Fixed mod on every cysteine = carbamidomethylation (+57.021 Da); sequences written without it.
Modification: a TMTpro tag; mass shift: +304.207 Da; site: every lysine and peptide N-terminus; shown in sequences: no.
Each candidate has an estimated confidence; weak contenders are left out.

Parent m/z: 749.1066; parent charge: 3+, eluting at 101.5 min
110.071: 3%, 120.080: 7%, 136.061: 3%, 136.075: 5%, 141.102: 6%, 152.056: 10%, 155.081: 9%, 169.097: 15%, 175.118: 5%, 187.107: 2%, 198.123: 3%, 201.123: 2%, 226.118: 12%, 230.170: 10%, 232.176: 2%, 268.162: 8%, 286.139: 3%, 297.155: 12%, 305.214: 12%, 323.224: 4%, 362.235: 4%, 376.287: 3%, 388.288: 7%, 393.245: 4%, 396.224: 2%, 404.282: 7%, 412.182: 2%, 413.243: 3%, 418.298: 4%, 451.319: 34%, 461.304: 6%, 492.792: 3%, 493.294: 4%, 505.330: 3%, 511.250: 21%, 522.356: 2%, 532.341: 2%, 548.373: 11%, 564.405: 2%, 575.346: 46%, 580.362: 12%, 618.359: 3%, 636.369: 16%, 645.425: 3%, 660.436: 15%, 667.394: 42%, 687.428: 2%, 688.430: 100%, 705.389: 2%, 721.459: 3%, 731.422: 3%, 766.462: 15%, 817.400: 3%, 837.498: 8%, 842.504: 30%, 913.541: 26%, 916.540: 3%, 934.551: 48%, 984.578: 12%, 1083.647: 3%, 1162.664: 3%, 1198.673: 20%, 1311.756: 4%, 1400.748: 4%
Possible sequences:
1. GVNLPGAAVDLPAVSEK 99%
Modifications: only the fixed ones | Backbone bonds with an ion: 15 of 16 | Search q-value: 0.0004 | Taxon: Mus musculus | Observed mass: 2244.298 Da | Order taken from the database: P5-G6
Peak annotations:
110.071: 3% = unassigned, 120.080: 7% = unassigned, 136.061: 3% = unassigned, 136.075: 5% = unassigned, 141.102: 6% = internal-PA-CO, 152.056: 10% = unassigned, 155.081: 9% = internal-PG, 169.097: 15% = internal-PA, 175.118: 5% = unassigned, 187.107: 2% = internal-VS, 198.123: 3% = unassigned, 201.123: 2% = unassigned, 226.118: 12% = internal-PGA, 230.170: 10% = unassigned, 232.176: 2% = unassigned, 268.162: 8% = unassigned, 286.139: 3% = internal-AVD, 297.155: 12% = internal-PGAA, 305.214: 12% = whole tag, 323.224: 4% = unassigned, 362.235: 4% = b1, 376.287: 3% = unassigned, 388.288: 7% = unassigned, 393.245: 4% = unassigned, 396.224: 2% = internal-PGAAV, 404.282: 7% = unassigned, 412.182: 2% = unassigned, 413.243: 3% = unassigned, 418.298: 4% = unassigned, 451.319: 34% = y1, 461.304: 6% = b2, 492.792: 3% = unassigned, 493.294: 4% = unassigned, 505.330: 3% = unassigned, 511.250: 21% = internal-PGAAVD, 522.356: 2% = unassigned, 532.341: 2% = unassigned, 548.373: 11% = unassigned, 564.405: 2% = unassigned, 575.346: 46% = b3, 580.362: 12% = y2, 618.359: 3% = unassigned, 636.369: 16% = unassigned, 645.425: 3% = unassigned, 660.436: 15% = a4, 667.394: 42% = y3, 687.428: 2% = unassigned, 688.430: 100% = b4, 705.389: 2% = unassigned, 721.459: 3% = unassigned, 731.422: 3% = unassigned, 766.462: 15% = y4, 817.400: 3% = unassigned, 837.498: 8% = y5, 842.504: 30% = b6, 913.541: 26% = b7, 916.540: 3% = y6-H2O, 934.551: 48% = y6, 984.578: 12% = b8, 1083.647: 3% = b9, 1162.664: 3% = y8, 1198.673: 20% = b10, 1311.756: 4% = b11, 1400.748: 4% = unassigned

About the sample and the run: The sample originates from Mus musculus. Sample details: material: chondrocytes; extract: phosphopeptide enriched (Fe-NTA); fraction: 07. The proteins underwent trypsin digestion. These spectra were measured on Orbitrap Fusion Lumos.